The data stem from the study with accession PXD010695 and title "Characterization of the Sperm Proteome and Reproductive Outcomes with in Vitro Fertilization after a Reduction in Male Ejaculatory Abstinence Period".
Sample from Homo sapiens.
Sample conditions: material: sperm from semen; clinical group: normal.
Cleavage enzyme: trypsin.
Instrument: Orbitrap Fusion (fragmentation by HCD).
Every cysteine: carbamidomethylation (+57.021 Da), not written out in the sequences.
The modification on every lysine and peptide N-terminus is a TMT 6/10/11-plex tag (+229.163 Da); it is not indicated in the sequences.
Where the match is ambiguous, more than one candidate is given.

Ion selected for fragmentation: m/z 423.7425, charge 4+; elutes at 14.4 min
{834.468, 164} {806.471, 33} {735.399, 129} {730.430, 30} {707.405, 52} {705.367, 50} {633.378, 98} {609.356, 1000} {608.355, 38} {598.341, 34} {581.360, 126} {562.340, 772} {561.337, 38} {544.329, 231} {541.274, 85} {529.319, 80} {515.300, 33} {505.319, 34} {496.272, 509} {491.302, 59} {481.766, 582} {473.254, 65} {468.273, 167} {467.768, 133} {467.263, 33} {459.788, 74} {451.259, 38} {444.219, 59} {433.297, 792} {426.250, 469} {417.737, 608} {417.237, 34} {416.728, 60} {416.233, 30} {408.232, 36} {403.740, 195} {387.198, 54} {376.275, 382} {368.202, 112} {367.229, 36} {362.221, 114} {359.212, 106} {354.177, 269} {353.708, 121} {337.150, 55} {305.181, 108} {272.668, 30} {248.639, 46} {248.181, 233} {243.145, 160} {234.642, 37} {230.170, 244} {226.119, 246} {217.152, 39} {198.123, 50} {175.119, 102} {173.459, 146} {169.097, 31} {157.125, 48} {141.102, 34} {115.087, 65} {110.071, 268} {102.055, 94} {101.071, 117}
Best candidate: EHLPQQPAEGK, almost certain, 99%
Mods: only the fixed ones | Molecular formula: C69[13C]8H124N18[15N]2O22 | Error: +0.0 ppm | Explained intensity: 72% | Bonds covered: 10 of 10 | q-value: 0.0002 | Protein match: IQ domain-containing protein N (IQCN, Q9H0B3) | Residues: 63-73 | Observed mass: 1690.941 Da
Labelled peaks:
{834.468, 164}[b5] {806.471, 33}[a5] {735.399, 129}[?] {730.430, 30}[y5] {707.405, 52}[?] {705.367, 50}[?] {633.378, 98}[y4] {609.356, 1000}[b3] {608.355, 38}[?] {598.341, 34}[?] {581.360, 126}[a3] {562.340, 772}[y3] {561.337, 38}[?] {544.329, 231}[y3-18] {541.274, 85}[?] {529.319, 80}[?] {515.300, 33}[?] {505.319, 34}[?] {496.272, 509}[b2] {491.302, 59}[?] {481.766, 582}[b6^2] {473.254, 65}[b6-17^2] {468.273, 167}[a2] {467.768, 133}[?] {467.263, 33}[int(LPQQ)] {459.788, 74}[?] {451.259, 38}[?] {444.219, 59}[?] {433.297, 792}[y2] {426.250, 469}[?] {417.737, 608}[b5^2] {417.237, 34}[?] {416.728, 60}[?] {416.233, 30}[?] {408.232, 36}[?] {403.740, 195}[?] {387.198, 54}[?] {376.275, 382}[y1] {368.202, 112}[?] {367.229, 36}[?] {362.221, 114}[?] {359.212, 106}[b1] {354.177, 269}[int(PQQ)] {353.708, 121}[b4^2] {337.150, 55}[?] {305.181, 108}[b3^2] {272.668, 30}[y3-18^2] {248.639, 46}[b2^2] {248.181, 233}[?] {243.145, 160}[?] {234.642, 37}[?] {230.170, 244}[tag ion] {226.119, 246}[int(PQ)] {217.152, 39}[y2^2] {198.123, 50}[int(PQ-28)] {175.119, 102}[?] {173.459, 146}[?] {169.097, 31}[int(PA)] {157.125, 48}[?] {141.102, 34}[int(PA-28)] {115.087, 65}[?] {110.071, 268}[imm. H] {102.055, 94}[imm. E] {101.071, 117}[imm. Q]